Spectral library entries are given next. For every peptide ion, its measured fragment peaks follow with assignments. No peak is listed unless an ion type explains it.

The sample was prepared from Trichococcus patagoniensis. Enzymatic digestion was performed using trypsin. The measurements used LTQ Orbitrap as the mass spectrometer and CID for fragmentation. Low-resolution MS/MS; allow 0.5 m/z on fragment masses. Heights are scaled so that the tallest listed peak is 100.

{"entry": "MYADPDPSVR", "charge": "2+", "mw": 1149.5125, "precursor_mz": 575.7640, "mz_values": [295.11, 366.19, 393.22, 458.30, 560.29, 566.97, 670.28, 856.44], "intensity_values": [12, 20, 39, 26, 28, 100, 42, 53], "annotation": ["b2", "b3", "y7 2+", "y4", "b5-H2O", "prec-H2O 2+", "y6", "y8"]}
Confidence: confident

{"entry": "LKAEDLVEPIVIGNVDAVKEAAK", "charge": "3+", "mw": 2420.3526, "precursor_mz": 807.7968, "mz_values": [607.74, 645.51, 751.34, 762.41, 769.46, 831.47, 898.36, 930.55, 932.92, 990.97, 1027.44, 1054.92, 1067.35, 1090.56, 1101.37, 1138.27, 1207.75, 1208.61], "intensity_values": [14, 16, 28, 9, 12, 48, 58, 11, 100, 11, 4, 54, 18, 66, 13, 43, 25, 4], "annotation": ["y12 2+", "y6", "b7-H2O", "y15 2+", "b7", "y8", "b8", "y9", "y18 2+", "y19 2+", "y10-NH3", "y20 2+", "b20 2+", "y21 2+", "y11", "b22 2+", "b11", "b11 isotope"]}
Confidence: confident

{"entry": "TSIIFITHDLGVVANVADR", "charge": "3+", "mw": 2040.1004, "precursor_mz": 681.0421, "mz_values": [290.18, 571.47, 574.36, 599.71, 640.34, 645.16, 649.10, 698.57, 734.08, 744.18, 840.86, 867.49, 870.33, 876.34, 900.36], "intensity_values": [11, 12, 21, 17, 20, 16, 100, 35, 56, 10, 50, 14, 51, 53, 12], "annotation": ["y2", "b10 2+", "y5", "b11 2+", "b12-H2O 2+", "y6", "b12 2+", "b13 2+", "b14 2+", "y7", "b16 2+", "b17-H2O 2+", "y16 2+", "b17 2+", "y9"]}
Confidence: confident

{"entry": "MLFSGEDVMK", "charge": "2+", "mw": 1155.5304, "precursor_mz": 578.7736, "mz_values": [217.15, 569.67, 678.32, 765.24, 879.52, 912.37, 1025.44], "intensity_values": [20, 10, 11, 52, 4, 100, 14], "annotation": ["a2", "prec-H2O 2+", "y6", "y7", "b8", "y8", "y9"]}
Confidence: confident

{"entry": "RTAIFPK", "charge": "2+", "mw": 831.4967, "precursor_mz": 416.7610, "mz_values": [120.16, 147.08, 226.22, 244.15, 391.22, 392.18, 407.61, 442.20, 443.37, 561.21, 575.18, 589.19, 590.38], "intensity_values": [2, 3, 10, 19, 5, 1, 16, 19, 4, 8, 7, 100, 16], "annotation": ["imm(F)", "y1", "y2-H2O", "y2", "y3", "y3 isotope", "prec-H2O 2+", "b4", "b4 isotope", "a5", "y5", "b5", "b5 isotope"]}
Confidence: probable

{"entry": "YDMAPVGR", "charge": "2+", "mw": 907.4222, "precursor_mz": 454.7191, "mz_values": [232.05, 251.18, 278.89, 410.35, 411.54, 428.26, 445.77, 463.06, 499.32, 630.29], "intensity_values": [4, 10, 51, 100, 16, 94, 31, 7, 38, 65], "annotation": ["y2", "a2", "b2", "b3", "b3 isotope", "y4", "prec-H2O 2+", "b4-H2O", "y5", "y6"]}
Confidence: probable